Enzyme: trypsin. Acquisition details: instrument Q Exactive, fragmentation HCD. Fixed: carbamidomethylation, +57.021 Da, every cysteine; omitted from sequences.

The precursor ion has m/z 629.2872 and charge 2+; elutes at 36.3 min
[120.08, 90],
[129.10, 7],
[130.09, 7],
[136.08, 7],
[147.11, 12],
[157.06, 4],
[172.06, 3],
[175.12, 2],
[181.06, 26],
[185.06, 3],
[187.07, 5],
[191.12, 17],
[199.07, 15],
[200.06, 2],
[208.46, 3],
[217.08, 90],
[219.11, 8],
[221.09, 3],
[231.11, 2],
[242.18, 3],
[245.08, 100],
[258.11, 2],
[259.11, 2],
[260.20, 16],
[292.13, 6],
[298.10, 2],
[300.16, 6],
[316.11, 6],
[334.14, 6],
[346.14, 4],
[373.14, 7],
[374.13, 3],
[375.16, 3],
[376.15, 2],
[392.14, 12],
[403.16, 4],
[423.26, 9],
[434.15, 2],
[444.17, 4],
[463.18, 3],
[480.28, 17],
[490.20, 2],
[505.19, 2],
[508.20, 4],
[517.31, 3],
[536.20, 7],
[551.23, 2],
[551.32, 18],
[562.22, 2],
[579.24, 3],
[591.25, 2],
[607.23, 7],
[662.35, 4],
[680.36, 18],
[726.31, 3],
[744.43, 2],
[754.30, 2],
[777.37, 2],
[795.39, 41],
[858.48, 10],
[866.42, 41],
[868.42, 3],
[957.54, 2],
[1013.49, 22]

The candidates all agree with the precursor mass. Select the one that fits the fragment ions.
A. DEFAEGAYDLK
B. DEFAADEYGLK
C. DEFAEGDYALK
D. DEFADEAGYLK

(D)
Per candidate, the matched b and y ions number 8 for A, 9 for B, 8 for C and 12 for D.

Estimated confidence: high, 99%
Peaks accounted for:
120.08  immonium F
129.10  y1-H2O
130.09  y1-NH3
136.08  immonium Y
147.11  y1
187.07  internal-AD
191.12  internal-FA-CO
217.08  a2
219.11  internal-FA
221.09  internal-GY
242.18  y2-H2O
245.08  b2
258.11  internal-EAG
260.20  y2
292.13  internal-AGY
298.10  internal-ADE-H2O
316.11  internal-ADE
334.14  internal-FAD
373.14  internal-DEAG
374.13  b3-H2O
392.14  b3
423.26  y3
463.18  b4
480.28  y4
551.32  y5
662.35  y6-H2O
680.36  y6
777.37  y7-H2O
795.39  y7
866.42  y8
1013.49  y9